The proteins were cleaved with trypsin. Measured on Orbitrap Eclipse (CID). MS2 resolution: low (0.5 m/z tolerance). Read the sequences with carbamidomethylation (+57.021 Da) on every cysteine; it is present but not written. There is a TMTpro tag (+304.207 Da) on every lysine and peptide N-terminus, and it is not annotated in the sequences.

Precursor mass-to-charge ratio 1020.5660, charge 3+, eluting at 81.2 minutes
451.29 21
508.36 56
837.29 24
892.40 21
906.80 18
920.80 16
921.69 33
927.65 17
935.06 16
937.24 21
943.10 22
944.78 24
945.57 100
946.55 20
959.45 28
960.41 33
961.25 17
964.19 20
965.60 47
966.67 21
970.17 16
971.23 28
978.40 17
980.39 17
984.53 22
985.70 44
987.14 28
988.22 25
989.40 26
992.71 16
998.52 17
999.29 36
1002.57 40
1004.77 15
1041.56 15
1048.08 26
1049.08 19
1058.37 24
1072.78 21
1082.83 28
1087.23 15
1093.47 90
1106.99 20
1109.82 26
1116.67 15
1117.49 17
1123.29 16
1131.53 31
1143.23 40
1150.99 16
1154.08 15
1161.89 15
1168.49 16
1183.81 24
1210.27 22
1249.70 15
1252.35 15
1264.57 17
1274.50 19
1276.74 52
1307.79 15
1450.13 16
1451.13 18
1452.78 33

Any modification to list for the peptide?
Nope.

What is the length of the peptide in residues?
Peptide length = 24 residues.

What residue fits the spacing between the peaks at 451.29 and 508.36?
Spacing 57.07 -> glycine (G), residue mass 57.02.

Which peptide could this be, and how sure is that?
* SAVFQQPVIFLGADVTHPPAGDGK [secure, 99%]

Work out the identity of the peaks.
451.29  y1
508.36  y2
945.57  y7
1082.83  y8
1183.81  y9
999.29  y17(2+)
1048.08  y18(2+)
1249.70  y21(2+)
965.60  b6
1161.89  b8
1058.37  b17(2+)
1106.99  b18(2+)
1276.74  b22(2+)
927.65  y7-H2O
1210.27  b21-H2O(2+)
946.55  y7 iso1
966.67  b6 iso1

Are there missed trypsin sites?
There are none.

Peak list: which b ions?
b6, b8, b17, b18 and b22.

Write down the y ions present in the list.
y1, y2, y7, y8, y9, y17, y18 and y21.